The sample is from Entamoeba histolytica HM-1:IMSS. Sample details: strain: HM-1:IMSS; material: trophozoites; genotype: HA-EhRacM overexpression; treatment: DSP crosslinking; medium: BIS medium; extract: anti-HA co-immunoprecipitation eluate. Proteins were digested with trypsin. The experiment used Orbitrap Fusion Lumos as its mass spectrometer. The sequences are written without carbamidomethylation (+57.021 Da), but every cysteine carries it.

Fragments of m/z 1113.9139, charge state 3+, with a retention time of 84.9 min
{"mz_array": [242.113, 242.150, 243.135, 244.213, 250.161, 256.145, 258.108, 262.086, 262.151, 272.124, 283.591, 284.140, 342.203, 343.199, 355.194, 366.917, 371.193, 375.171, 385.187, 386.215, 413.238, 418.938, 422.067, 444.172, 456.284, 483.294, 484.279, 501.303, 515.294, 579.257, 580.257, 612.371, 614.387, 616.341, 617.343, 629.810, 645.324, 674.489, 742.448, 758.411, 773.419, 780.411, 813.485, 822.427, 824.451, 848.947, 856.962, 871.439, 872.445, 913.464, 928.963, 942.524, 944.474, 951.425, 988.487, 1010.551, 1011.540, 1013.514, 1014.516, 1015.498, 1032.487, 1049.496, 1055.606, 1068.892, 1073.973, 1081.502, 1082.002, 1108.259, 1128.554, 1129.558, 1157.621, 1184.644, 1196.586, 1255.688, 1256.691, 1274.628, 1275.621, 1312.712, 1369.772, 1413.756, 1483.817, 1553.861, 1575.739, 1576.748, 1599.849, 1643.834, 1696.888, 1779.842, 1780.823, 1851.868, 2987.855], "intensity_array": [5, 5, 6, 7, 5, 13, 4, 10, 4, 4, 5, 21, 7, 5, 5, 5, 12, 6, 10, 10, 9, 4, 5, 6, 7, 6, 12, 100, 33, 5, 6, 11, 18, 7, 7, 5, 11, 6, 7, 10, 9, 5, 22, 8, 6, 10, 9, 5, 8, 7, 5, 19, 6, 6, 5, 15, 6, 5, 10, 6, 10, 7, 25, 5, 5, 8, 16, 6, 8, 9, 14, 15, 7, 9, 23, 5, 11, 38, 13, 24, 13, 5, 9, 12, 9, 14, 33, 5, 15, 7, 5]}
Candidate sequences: {"LLDAAKPN(deam)SVFVLNCPWTGAELEAQLPGSLK": "98%"}
Modified residues: deamidation on N8
Theoretical neutral mass: 3338.7221 Da
Backbone bonds with an ion: 22 of 30
Protein: pyruvate dehydrogenase (NADP(+)) (EHI_051060, C4LTX6)
Organism: Entamoeba histolytica
Measured neutral mass: 3338.720 Da
Order not shown by the fragments: L1-D3, P7-N8, S9-V10, P27-K31
Ions assigned: {"501.303": "y5", "614.387": "y6", "742.448": "y7", "813.485": "y8", "942.524": "y9", "1055.606": "y10", "1184.644": "y11", "1255.688": "y12", "1312.712": "y13", "1413.756": "y14", "1599.849": "y15", "1696.888": "y16", "848.947": "y16++", "928.963": "y17++", "342.203": "b3", "413.238": "b4", "484.279": "b5", "612.371": "b6", "824.451": "b8", "1010.551": "b10", "1157.621": "b11", "1256.691": "b12", "1369.772": "b13", "1483.817": "b14", "1643.834": "b15", "822.427": "b15++", "1014.516": "b18++", "483.294": "y5-H2O", "242.150": "y5-H2O++", "456.284": "a5", "242.113": "int(PGS)", "243.135": "int(EL)", "256.145": "int(PW-CO)", "258.108": "int(DAA)", "284.140": "int(PW)", "355.194": "int(LPGS)", "371.193": "int(LDAA)", "385.187": "int(PWT)", "444.172": "int(CPW)", "645.324": "int(PN(deam)SVFV)"}